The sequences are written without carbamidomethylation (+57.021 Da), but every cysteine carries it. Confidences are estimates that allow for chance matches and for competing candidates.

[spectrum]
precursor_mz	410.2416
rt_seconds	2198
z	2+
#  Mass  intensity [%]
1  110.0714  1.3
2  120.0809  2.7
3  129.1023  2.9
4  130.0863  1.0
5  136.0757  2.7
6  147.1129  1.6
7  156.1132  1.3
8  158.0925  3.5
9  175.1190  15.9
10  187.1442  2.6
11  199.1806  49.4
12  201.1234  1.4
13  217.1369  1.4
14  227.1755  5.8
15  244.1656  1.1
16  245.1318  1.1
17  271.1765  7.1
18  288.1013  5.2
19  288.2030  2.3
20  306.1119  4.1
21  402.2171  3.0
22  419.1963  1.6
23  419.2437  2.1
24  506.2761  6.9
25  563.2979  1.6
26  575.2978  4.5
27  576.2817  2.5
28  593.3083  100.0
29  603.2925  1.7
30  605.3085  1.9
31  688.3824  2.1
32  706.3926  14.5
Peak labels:
593.3083 y5+
199.1806 a2+
175.1190 y1+
706.3926 y6+
271.1765 y2-NH3+
506.2761 y4+
227.1755 b2+
288.1013 SSM-H2O internal
575.2978 y5-H2O+
306.1119 SSM internal
158.0925 y1-NH3+
402.2171 y3-NH3+
576.2817 y5-NH3+
288.2030 y2+
419.2437 y3+
688.3824 y6-H2O+
419.1963 ISSM internal
217.1369 ML-CO internal
201.1234 IS internal
245.1318 ML internal
Best hit: LISSMLR (confidence 99%)
Molecular formula: C35H66N10O10S; Monoisotopic mass: 818.4684 Da; Precursor mass error: +0.3 ppm; Order not fixed by the main ion series: none

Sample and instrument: Species in the dataset: Sulfurospirillum multivorans and Sulfurospirillum cavolei NBRC 109482. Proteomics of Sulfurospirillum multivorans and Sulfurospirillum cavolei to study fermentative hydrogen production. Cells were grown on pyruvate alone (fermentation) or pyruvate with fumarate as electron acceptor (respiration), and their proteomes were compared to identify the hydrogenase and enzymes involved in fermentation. Experimental condition: material: cells; extract: crude extract, short SDS gel cleanup. Digestion enzyme: trypsin. The instrument in this experiment was Orbitrap Fusion; ions were fragmented by HCD.